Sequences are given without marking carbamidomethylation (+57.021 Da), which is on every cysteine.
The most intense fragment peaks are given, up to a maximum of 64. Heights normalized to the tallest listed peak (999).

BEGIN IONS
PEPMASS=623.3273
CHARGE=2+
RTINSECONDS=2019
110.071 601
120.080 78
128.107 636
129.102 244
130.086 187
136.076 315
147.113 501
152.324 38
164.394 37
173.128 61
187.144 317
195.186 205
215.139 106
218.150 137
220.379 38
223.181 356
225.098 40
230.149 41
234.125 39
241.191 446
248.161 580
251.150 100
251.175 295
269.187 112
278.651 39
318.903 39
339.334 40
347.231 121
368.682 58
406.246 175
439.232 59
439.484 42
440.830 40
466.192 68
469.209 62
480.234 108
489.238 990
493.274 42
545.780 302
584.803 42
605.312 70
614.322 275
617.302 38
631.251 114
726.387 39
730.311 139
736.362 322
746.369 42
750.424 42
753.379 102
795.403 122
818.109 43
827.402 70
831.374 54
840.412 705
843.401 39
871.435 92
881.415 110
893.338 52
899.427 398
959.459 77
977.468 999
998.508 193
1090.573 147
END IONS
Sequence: [Acetyl]-LLHSENYVTK
Est. probability: 99%
Elemental formula: C56H88N14O18
Error: -0.0 ppm
Matched intensity: 75%
Taxon: Homo sapiens
Precursor neutral mass: 1244.640 Da
Peak labels: 110.071 immonium H, 128.107 a1, 129.102 y1-H2O, 130.086 y1-NH3, 136.076 immonium Y, 147.113 y1, 225.098 HS internal, 230.149 y2-H2O, 241.191 a2, 248.161 y2, 251.150 LH internal, 251.175 b2-H2O, 269.187 b2, 347.231 y3, 368.682 b6++, 406.246 b3, 480.234 y8-H2O++, 489.238 y8++, 493.274 b4, 545.780 y9++, 614.322 precursor-H2O++, 736.362 b6, 753.379 y6, 840.412 y7, 871.435 a7, 881.415 b7-H2O, 899.427 b7, 959.459 y8-H2O, 977.468 y8

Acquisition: The biological source of the sample is Homo sapiens. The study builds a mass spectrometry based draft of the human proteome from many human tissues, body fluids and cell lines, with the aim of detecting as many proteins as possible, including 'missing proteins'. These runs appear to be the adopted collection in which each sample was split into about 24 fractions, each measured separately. Enzymatic digestion was performed using trypsin. Fragmentation method: HCD.